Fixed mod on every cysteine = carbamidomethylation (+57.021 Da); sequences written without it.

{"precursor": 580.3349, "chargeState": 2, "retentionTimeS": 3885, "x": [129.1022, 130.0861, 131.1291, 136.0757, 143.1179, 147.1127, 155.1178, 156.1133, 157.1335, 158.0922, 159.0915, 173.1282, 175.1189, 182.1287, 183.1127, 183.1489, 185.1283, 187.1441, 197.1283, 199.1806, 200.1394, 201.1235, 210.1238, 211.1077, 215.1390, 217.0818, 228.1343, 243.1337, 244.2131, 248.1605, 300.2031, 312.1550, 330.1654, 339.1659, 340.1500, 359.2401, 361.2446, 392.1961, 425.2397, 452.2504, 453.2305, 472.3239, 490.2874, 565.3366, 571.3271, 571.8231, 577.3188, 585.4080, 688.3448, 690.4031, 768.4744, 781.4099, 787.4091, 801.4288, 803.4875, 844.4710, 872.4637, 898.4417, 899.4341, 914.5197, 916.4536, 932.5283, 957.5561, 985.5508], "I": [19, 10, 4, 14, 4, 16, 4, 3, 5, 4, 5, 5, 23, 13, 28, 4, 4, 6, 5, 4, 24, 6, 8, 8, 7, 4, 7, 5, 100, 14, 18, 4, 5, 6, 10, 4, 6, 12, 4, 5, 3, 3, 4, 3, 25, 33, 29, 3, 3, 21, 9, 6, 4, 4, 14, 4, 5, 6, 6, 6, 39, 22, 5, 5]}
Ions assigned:
- 147.1127: y1
- 248.1605: y2
- 361.2446: y3
- 490.2874: y4
- 577.3188: y5
- 690.4031: y6
- 803.4875: y7
- 932.5283: y8
- 228.1343: b2
- 129.1022: y1-H2O
- 130.0861: y1-NH3
- 914.5197: y8-H2O
- 210.1238: b2-H2O
- 211.1077: b2-NH3
- 339.1659: b3-H2O
- 340.1500: b3-NH3
- 452.2504: b4-H2O
- 453.2305: b4-NH3
- 565.3366: b5-H2O
- 781.4099: b7-H2O
- 200.1394: a2
- 571.3271: precursor-H2O++
- 571.8231: precursor-NH3++
- 173.1282: int(IS-CO)
- 183.1127: int(IS-H2O)
- 187.1441: int(LT-CO)
- 197.1283: int(LT-H2O)
- 201.1235: int(IS)
- 215.1390: int(LT)
- 217.0818: int(SE)
- 243.1337: int(EL)
- 312.1550: int(ISE-H2O)
- 330.1654: int(ISE)
Possible identities: {"QVELISELTK": "confident"}
Molecular formula: C51H90N12O18; Monoisotopic mass: 1158.6496 Da; Precursor error: +4.9 ppm; Matched intensity: 54%; Cleavages seen: 8 of 9; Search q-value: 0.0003; Source protein: Uncharacterized protein (EHI_010010, C4M0R5); Residues whose order the peaks leave open: Q1-V2

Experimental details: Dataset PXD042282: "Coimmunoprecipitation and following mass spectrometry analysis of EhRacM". The sample material stems from Entamoeba histolytica HM-1:IMSS. Sample conditions: strain: HM-1:IMSS; material: trophozoites; genotype: empty vector (pEhEx-HA mock); treatment: DSP crosslinking; medium: BIS medium; extract: anti-HA co-immunoprecipitation eluate. Digest: trypsin. These spectra were measured on Orbitrap Fusion Lumos.